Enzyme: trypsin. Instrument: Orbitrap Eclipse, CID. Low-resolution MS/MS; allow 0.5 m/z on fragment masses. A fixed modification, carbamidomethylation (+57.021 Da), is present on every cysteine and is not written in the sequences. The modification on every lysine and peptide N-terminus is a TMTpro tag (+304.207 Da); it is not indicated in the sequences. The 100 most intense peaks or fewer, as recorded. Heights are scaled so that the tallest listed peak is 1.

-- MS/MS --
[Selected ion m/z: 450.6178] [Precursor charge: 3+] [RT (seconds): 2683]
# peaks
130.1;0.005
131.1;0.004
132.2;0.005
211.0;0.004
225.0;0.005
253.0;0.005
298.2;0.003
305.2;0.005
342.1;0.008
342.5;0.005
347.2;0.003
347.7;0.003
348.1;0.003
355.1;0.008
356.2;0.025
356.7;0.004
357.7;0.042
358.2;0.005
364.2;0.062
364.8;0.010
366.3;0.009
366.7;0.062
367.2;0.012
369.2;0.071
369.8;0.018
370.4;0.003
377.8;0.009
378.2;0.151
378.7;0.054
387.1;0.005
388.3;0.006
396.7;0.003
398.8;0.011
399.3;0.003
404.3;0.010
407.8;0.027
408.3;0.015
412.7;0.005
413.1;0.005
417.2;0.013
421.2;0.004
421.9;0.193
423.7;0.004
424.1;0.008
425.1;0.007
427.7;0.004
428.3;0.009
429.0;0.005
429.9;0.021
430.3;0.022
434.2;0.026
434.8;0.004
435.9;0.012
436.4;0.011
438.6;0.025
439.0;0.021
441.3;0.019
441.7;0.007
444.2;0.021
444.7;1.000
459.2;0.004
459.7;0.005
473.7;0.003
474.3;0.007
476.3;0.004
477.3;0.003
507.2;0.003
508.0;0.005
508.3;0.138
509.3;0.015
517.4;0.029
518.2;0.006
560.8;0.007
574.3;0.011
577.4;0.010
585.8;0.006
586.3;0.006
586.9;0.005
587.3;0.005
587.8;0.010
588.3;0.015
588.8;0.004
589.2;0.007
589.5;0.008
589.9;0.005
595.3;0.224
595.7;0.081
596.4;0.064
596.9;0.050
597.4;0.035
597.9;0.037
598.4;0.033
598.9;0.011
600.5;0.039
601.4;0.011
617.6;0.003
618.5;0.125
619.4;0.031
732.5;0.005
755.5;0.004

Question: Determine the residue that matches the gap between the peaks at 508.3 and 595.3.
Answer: The difference is 87.0, which corresponds to serine (S), residue mass 87.0.

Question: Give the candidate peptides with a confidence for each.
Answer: VITHSGK
Posterior probability: 0.99
Not ruled out: -

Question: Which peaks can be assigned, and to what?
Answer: y4++ at 366.7, b4++ at 378.2, b5++ at 421.9, y1-NH3 at 434.2, precursor-H2O+++ at 444.7, y2 at 508.3, y2 isotope at 509.3, b2 at 517.4, b2 isotope at 518.2, y3 at 595.3, b3-H2O at 600.5, b3-H2O isotope at 601.4, b3 at 618.5, b3 isotope at 619.4

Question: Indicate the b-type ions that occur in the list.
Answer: b2, b3, b4 and b5.

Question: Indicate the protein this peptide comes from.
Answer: Secreted protein (KY5_1819c, A0A291Q5S1), residues 80 to 86.

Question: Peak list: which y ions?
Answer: y2, y3 and y4.